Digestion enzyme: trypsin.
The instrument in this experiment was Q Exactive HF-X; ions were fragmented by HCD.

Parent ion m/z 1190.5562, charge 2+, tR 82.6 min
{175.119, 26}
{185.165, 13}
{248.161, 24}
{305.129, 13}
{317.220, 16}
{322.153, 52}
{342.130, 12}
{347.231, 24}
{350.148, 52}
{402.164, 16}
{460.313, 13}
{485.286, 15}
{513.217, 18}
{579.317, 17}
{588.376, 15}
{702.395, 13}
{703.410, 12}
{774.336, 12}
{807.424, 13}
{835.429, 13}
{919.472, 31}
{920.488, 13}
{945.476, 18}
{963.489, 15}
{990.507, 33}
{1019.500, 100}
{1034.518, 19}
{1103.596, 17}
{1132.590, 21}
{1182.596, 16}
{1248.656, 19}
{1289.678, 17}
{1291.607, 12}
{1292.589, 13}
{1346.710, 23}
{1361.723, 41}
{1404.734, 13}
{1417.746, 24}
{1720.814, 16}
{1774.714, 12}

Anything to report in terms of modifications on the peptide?
None.

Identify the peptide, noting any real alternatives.
#1 WYYFDDSNVSLASEDQIVTK, probability 99%

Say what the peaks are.
y2 248.161
a2 322.153
y3 347.231
b2 350.148
y4 460.313
b3 513.217
y5 588.376
y6 703.410
y8 919.472
y9 990.507
y10 1103.596
y12 1289.678
y16 1720.814
b15-H2O 1774.714